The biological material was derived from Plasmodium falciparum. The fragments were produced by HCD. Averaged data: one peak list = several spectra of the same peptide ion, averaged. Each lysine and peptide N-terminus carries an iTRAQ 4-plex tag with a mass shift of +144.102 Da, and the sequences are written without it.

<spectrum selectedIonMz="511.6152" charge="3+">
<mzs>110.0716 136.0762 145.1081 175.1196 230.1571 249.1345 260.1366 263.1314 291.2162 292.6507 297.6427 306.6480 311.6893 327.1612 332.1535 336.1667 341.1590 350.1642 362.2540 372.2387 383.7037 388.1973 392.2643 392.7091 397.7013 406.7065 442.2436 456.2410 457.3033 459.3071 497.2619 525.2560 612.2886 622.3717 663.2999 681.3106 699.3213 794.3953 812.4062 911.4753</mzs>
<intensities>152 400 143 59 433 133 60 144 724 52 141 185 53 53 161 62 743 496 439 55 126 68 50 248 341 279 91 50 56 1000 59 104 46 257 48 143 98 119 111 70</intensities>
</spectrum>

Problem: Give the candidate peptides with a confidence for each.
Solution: DQHSSLVYPAK (secure, 99%)

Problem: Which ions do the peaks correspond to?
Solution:
  110.0716 imm H
  136.0762 imm Y
  145.1081 intact tag
  230.1571 y3 2+
  260.1366 b1
  263.1314 b3 2+
  291.2162 y1
  297.6427 b4-H2O 2+
  306.6480 b4 2+
  311.6893 y4 2+
  341.1590 b5-H2O 2+
  350.1642 b5 2+
  362.2540 y2
  388.1973 b2
  397.7013 b6-H2O 2+
  406.7065 b6 2+
  456.2410 b7 2+
  459.3071 y3
  497.2619 a3
  525.2560 b3
  612.2886 b4
  622.3717 y4
  681.3106 b5-H2O
  699.3213 b5
  794.3953 b6-H2O
  812.4062 b6
  911.4753 b7

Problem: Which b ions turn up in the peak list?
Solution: b1, b2, b3, b4, b5, b6 and b7.

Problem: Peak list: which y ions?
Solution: y1, y2, y3 and y4.